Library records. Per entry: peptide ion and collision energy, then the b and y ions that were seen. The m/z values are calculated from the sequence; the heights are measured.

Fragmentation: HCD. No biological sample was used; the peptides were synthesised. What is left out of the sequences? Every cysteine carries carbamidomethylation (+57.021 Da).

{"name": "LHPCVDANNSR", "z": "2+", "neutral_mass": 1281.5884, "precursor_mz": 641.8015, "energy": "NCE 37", "mz": [175.119, 251.150, 262.151, 376.194, 468.204, 490.237, 516.730, 561.274, 585.259, 676.301, 775.369, 935.400, 1032.453], "relInt": [5, 71, 2, 1, 1, 3, 10, 37, 2, 14, 16, 19, 100], "ion": ["y(1)", "b(2)", "y(2)", "y(3)", "y(8)^2", "y(4)", "y(9)^2", "y(5)", "y(10)^2", "y(6)", "y(7)", "y(8)", "y(9)"]}

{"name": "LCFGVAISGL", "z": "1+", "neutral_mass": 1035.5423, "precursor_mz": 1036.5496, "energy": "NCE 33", "mz": [132.102, 189.123, 274.122, 276.155, 421.190, 478.212, 577.280, 648.317, 761.401], "relInt": [6, 5, 100, 22, 21, 56, 29, 49, 7], "ion": ["y(1)", "y(2)", "b(2)", "y(3)", "b(3)", "b(4)", "b(5)", "b(6)", "b(7)"]}

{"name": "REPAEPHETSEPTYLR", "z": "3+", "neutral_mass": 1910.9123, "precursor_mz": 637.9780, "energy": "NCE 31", "mz": [175.119, 286.151, 288.203, 325.187, 340.672, 409.201, 454.241, 473.723, 524.246, 552.314, 567.762, 583.283, 616.799, 649.367, 665.325, 680.336, 731.334, 778.409, 812.866, 813.892, 817.395, 865.441, 869.408, 966.489, 1095.532, 1232.591, 1263.560, 1329.643], "relInt": [8, 5, 1, 2, 1, 42, 7, 38, 18, 1, 5, 100, 13, 42, 50, 19, 3, 8, 1, 5, 6, 24, 1, 45, 37, 4, 1, 1], "ion": ["y(1)", "b(2)", "y(2)", "y(5)^2", "b(6)^2", "b(7)^2", "b(4)", "b(8)^2", "b(9)^2", "y(4)", "b(10)^2", "b(5)", "y(10)^2", "y(5)", "y(11)^2", "b(6)", "b(13)^2", "y(6)", "b(14)^2", "y(14)^2", "b(7)", "y(7)", "b(15)^2", "y(8)", "y(9)", "y(10)", "b(11)", "y(11)"]}

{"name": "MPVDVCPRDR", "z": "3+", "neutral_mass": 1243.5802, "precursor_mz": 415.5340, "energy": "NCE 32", "mz": [175.119, 229.101, 272.154, 290.146, 328.169, 352.169, 401.703, 459.217, 508.751, 543.300, 557.277, 703.330, 802.399, 917.426, 1016.494], "relInt": [38, 1, 5, 4, 2, 10, 92, 83, 100, 6, 98, 3, 2, 4, 2], "ion": ["y(1)", "b(2)", "y(4)^2", "y(2)", "b(3)", "y(5)^2", "y(6)^2", "y(7)^2", "y(8)^2", "y(4)", "y(9)^2", "y(5)", "y(6)", "y(7)", "y(8)"]}